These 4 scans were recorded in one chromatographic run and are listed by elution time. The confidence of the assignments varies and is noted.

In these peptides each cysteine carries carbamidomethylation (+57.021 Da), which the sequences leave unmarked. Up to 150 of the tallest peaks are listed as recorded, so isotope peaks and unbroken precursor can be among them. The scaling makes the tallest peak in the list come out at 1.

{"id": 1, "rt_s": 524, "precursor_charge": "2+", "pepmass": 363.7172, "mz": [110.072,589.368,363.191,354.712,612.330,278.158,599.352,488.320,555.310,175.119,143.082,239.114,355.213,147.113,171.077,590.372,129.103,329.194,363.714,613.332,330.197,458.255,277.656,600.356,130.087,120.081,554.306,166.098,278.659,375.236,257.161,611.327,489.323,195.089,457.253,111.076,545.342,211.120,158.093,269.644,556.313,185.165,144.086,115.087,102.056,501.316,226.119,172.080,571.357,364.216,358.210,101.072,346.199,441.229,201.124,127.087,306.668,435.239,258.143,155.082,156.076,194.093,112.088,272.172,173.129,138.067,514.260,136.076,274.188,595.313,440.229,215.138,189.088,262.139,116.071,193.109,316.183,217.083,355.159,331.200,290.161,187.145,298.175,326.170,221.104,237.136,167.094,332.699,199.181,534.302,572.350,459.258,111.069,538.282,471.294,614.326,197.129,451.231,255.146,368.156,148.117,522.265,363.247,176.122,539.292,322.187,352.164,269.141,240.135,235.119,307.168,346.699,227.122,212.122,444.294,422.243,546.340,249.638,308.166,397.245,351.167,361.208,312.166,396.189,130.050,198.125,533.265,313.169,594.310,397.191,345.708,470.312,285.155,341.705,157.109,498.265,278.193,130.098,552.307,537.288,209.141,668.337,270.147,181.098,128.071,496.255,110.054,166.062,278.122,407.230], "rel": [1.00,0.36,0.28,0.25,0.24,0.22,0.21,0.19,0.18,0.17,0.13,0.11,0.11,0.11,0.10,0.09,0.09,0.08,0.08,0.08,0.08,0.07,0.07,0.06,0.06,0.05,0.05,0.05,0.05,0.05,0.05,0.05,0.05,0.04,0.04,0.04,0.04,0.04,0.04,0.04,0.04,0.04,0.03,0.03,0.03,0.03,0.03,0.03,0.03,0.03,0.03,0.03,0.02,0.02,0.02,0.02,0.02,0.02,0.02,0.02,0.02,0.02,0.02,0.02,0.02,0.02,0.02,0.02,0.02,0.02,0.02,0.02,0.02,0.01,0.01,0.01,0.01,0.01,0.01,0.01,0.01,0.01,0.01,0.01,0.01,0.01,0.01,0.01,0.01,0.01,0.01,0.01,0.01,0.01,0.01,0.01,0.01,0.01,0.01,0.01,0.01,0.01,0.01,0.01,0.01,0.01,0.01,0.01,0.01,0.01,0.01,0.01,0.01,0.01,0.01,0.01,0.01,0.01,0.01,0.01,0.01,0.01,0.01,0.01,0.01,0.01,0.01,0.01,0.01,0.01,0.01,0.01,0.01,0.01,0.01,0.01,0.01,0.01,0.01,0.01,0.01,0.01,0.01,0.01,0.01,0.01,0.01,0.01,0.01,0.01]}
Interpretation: GAPGLGVR
P(correct): 0.80
Other candidates: n/a
Peaks accounted for: 175.119 y1 +R; 274.188 y2 +V; 444.294 y4 +LG; 501.316 y5 +G; 226.119 b3 +GAP; 552.307 b7; 157.109 y1-18; 158.093 y1-17; 257.161 y2-17; 435.239 b6-18; 534.302 b7-18; 101.072 a2; 198.125 a3; 354.712 parent-18^2; 363.714 parent^2; 112.088 imm. R-17; 176.122 y1 13C; 227.122 b3 13C; 355.213 parent-18^2 13C; 364.216 parent^2 13C

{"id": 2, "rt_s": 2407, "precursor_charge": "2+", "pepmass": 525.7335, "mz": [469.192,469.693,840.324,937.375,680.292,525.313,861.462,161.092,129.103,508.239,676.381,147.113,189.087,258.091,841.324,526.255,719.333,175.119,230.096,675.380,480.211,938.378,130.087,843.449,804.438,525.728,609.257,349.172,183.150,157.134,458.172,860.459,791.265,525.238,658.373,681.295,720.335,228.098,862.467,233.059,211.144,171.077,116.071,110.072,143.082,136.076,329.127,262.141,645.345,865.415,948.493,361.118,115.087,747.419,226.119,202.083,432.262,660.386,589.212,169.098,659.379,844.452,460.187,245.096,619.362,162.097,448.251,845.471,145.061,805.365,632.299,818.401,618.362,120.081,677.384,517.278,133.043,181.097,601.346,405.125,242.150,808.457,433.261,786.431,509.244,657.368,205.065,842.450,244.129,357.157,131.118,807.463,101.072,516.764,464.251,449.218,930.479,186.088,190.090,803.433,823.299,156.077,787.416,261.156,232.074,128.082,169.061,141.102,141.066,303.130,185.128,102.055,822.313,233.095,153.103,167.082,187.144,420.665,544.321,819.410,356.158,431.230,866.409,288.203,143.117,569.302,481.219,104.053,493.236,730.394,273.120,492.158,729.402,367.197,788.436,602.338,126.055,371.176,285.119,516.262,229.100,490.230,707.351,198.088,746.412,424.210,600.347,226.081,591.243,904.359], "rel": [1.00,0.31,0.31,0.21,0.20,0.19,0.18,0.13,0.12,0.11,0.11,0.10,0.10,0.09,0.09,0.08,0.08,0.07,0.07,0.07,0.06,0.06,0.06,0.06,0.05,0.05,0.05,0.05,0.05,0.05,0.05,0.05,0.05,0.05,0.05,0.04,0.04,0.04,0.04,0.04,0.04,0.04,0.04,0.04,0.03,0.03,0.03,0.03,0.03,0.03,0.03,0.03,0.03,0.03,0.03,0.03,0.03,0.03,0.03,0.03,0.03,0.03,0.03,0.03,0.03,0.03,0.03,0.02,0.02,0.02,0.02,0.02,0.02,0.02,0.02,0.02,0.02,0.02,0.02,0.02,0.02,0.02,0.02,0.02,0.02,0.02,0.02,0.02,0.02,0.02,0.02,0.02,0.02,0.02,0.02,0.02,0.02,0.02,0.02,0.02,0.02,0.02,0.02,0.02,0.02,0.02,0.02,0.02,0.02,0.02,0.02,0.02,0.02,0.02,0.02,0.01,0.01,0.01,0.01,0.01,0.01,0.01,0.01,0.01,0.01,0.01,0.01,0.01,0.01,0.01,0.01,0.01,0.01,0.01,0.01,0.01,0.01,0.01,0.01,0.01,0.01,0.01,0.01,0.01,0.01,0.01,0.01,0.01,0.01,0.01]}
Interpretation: IPCAEMSDK
P(correct): 0.99
Other candidates: n/a
Precursor mass error: +0.3 ppm | Intensity explained: 49% | Backbone bonds with an ion: 8 of 8 | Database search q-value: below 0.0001
Peaks accounted for: 147.113 y1 +K; 262.141 y2 +D; 349.172 y3 +S; 480.211 y4 +M; 609.257 y5 +E; 680.292 y6 +A; 840.324 y7 +C; 420.665 y7^2; 937.375 y8 +P; 469.192 y8^2; 211.144 b2 +IP; 371.176 b3 +C; 904.359 b8; 129.103 y1-18; 130.087 y1-17; 244.129 y2-18; 591.243 y5-18; 822.313 y7-18; 823.299 y7-17; 460.187 y8-18^2; 183.150 a2; 230.096 internal PC-28; 232.074 internal CA; 258.091 internal PC; 329.127 internal PCA; 361.118 internal CAE; 458.172 internal PCAE; 492.158 internal CAEM; 589.212 internal PCAEM; 102.055 imm. E; 104.053 imm. M; 133.043 imm. C(cam); 469.693 y8^2 13C; 481.219 y4 13C; 681.295 y6 13C; 841.324 y7 13C; 938.378 y8 13C

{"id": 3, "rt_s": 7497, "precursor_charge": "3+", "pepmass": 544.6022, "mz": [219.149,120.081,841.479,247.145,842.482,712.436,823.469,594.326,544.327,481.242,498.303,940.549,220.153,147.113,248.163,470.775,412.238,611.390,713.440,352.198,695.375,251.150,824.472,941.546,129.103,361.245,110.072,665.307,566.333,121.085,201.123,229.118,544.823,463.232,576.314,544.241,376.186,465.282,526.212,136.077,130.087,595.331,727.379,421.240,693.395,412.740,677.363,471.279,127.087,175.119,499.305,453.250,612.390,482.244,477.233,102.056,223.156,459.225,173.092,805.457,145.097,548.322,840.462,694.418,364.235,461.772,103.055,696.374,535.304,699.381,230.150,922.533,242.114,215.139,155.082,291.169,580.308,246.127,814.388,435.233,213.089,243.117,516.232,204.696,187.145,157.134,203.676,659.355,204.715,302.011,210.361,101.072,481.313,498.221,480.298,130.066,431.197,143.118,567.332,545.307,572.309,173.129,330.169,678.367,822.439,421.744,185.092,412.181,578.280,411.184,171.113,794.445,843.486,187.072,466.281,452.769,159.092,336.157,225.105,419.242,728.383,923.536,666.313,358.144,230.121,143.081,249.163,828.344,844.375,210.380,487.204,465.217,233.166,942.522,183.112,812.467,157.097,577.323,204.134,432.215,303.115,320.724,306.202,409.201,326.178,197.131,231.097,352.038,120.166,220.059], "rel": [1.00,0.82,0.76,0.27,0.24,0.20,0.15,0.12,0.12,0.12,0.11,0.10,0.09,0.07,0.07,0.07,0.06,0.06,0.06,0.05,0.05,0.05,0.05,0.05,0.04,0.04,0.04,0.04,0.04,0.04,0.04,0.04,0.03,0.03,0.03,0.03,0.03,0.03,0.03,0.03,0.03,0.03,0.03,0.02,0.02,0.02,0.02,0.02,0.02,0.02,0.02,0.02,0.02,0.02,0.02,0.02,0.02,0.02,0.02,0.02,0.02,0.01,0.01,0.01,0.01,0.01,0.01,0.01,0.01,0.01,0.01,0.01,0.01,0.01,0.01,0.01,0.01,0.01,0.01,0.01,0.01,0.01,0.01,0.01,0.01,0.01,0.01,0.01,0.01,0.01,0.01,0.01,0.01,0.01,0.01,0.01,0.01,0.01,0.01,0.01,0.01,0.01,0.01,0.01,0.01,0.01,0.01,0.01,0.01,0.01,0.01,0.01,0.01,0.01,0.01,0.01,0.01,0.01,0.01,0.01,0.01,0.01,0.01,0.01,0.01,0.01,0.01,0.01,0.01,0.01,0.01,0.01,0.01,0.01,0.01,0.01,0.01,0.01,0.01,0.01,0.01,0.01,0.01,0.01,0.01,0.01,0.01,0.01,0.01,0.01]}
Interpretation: TAYFTINGVSTADSGK
P(correct): 0.90
Other candidates: n/a
Precursor mass error: +0.6 ppm | Intensity explained: 18% | Backbone bonds with an ion: 8 of 15 | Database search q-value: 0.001
Peaks accounted for: 147.113 y1 +K; 204.134 y2 +G; 291.169 y3 +S; 477.233 y5 +AD; 578.280 y6 +T; 665.307 y7 +S; 173.092 b2 +TA; 336.157 b3 +Y; 129.103 y1-18; 130.087 y1-17; 459.225 y5-18; 155.082 b2-18; 465.217 b4-18; 145.097 a2; 120.081 imm. F; 136.077 imm. Y; 121.085 imm. F 13C; 666.313 y7 13C

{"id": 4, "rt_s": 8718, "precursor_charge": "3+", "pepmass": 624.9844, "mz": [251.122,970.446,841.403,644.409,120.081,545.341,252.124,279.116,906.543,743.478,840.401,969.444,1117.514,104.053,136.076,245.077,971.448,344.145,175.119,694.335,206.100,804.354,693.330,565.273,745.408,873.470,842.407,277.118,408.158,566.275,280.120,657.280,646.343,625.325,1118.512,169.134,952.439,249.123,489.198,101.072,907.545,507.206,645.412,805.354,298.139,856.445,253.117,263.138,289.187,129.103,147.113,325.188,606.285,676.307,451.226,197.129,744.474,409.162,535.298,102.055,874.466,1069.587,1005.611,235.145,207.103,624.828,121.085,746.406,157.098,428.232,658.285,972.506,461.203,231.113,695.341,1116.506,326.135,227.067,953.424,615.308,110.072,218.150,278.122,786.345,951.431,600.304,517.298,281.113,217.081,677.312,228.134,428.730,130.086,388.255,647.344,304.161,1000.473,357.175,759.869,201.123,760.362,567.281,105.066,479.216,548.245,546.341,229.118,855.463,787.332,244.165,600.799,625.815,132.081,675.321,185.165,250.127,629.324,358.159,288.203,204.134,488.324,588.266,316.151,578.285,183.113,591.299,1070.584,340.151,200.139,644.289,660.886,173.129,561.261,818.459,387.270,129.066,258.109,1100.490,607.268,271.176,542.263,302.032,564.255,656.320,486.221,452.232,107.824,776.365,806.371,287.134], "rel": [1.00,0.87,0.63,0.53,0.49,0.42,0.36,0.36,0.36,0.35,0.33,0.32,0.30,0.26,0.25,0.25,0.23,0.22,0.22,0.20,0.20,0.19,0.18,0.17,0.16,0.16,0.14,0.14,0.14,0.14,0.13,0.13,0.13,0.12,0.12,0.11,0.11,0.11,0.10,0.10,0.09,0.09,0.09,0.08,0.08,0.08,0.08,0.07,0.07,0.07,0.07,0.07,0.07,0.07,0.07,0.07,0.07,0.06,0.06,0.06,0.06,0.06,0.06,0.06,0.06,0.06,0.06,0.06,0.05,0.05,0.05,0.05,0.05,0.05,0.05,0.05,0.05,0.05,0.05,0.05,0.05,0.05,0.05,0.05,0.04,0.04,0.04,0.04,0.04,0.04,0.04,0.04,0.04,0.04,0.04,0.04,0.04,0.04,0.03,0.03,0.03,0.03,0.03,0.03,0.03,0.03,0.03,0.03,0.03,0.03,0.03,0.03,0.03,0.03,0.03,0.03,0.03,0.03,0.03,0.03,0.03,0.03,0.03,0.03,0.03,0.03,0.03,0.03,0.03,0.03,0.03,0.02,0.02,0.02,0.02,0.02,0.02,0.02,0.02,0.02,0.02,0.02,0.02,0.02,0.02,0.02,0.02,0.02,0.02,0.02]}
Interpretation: VGAEGQDFPVQVEEVAAK
P(correct): 0.99
Other candidates: n/a
Precursor mass error: +2.6 ppm | Intensity explained: 18% | Backbone bonds with an ion: 13 of 17 | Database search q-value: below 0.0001
Peaks accounted for: 147.113 y1 +K; 218.150 y2 +A; 289.187 y3 +A; 388.255 y4 +V; 517.298 y5 +E; 646.343 y6 +E; 745.408 y7 +V; 873.470 y8 +Q; 1069.587 y10 +PV; 535.298 y10^2; 157.098 b2 +VG; 228.134 b3 +A; 357.175 b4 +E; 657.280 b7 +GQD; 804.354 b8 +F; 1000.473 b10 +PV; 130.086 y1-17; 201.123 y2-17; 271.176 y3-18; 855.463 y8-18; 856.445 y8-17; 428.232 y8-18^2; 786.345 b8-18; 787.332 b8-17; 129.103 a2; 200.139 a3; 101.072 imm. Q; 102.055 imm. E; 120.081 imm. F; 121.085 imm. F 13C; 428.730 y8-18^2 13C; 647.344 y6 13C; 658.285 b7 13C; 746.406 y7 13C; 805.354 b8 13C; 874.466 y8 13C; 1070.584 y10 13C
Looks chimeric with: EDVYVVGTVLR, charge 2, m/z 625.35; its peaks: 175.119 y1; 245.077 b2; 288.203 y2; 344.145 b3; 387.270 y3; 507.206 b4; 545.341 y5; 644.409 y6; 743.478 y7; 906.543 y8; 1005.611 y9

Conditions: The biological material was derived from Homo sapiens. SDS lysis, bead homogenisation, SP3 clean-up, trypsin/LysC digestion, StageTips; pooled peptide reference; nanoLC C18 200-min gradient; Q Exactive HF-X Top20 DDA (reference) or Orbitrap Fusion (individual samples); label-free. Sample conditions: run type: pooled QC; method: Q Exactive HF-X, label-free data-dependent acquisition, unfractionated. Digest: trypsin. The fragmentation method was HCD.